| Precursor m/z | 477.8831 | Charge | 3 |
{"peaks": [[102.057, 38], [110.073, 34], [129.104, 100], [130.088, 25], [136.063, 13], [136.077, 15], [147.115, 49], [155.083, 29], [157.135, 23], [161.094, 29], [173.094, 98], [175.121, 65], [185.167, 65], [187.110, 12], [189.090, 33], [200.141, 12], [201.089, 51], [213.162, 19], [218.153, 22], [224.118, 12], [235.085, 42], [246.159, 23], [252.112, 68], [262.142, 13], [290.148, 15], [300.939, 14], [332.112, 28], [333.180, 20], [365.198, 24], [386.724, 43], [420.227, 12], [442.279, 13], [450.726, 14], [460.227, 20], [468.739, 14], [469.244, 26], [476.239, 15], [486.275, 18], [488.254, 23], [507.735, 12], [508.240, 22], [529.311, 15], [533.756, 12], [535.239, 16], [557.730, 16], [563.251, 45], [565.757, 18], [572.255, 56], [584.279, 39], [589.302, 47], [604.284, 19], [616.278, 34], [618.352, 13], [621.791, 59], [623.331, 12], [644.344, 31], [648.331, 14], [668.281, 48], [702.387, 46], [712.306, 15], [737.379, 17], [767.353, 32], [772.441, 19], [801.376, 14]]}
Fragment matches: 102.06 is imm E, 110.07 is imm H, 173.09 is a2, 175.12 is y1, 201.09 is b2, 290.15 is y2, 450.73 is y7++, 476.24 is y8-CH4SO++, 486.28 is y4-CH4SO, 508.24 is y8++, 533.76 is y9-CH4SO++, 565.76 is y9++, 584.28 is y10-CH4SO++, 616.28 is y10++, 623.33 is y5-CH4SO, 737.38 is y6-CH4SO, 801.38 is y6
Top hit: AETDDVNHM(+15.99)LDR (confidence 0.99)
Formula: C56H90N18O24S
Calculated monoisotopic mass: 1430.6096 Da
Precursor error: +12.5 ppm
Intensity explained: 28%
Bond coverage: 7 of 11
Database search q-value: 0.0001
Order not shown by the fragments: A1-E2, N7-L10

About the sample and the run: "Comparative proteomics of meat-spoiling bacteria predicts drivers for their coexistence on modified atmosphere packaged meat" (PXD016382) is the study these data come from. Sample details: material: bacterial cells; medium: meat simulation medium; time: exponential growth phase. Digestion of the proteins employed trypsin. Acquisition details: instrument Q Exactive HF-X, fragmentation HCD.